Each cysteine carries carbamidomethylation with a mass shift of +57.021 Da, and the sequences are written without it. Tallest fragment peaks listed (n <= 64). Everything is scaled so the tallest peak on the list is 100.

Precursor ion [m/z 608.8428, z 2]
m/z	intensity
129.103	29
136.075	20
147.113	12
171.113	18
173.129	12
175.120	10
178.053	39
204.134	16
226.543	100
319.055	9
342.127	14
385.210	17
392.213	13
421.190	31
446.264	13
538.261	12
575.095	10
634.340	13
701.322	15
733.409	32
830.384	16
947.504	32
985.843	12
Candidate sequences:
- LGVDVVIESTGK (99%)
Modified residues: none
Monoisotopic mass: 1215.6711 Da
Mass error: -0.0 ppm
Matched intensity: 37%
Cleavages seen: 8 of 11
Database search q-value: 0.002
Precursor neutral mass: 1215.671 Da
Marked peaks: y1-18 at 129.10, y1 at 147.11, b2 at 171.11, y2 at 204.13, b4 at 385.21, y4 at 392.21, y6 at 634.34, y7 at 733.41, y9 at 947.50

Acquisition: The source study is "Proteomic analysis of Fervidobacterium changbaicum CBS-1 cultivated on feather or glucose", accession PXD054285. Source organism: Fervidobacterium changbaicum. Experimental condition: strain: CBS-1; genome: CP026721. Proteolysis was carried out with trypsin. Note that the instrument was Orbitrap Exploris 480.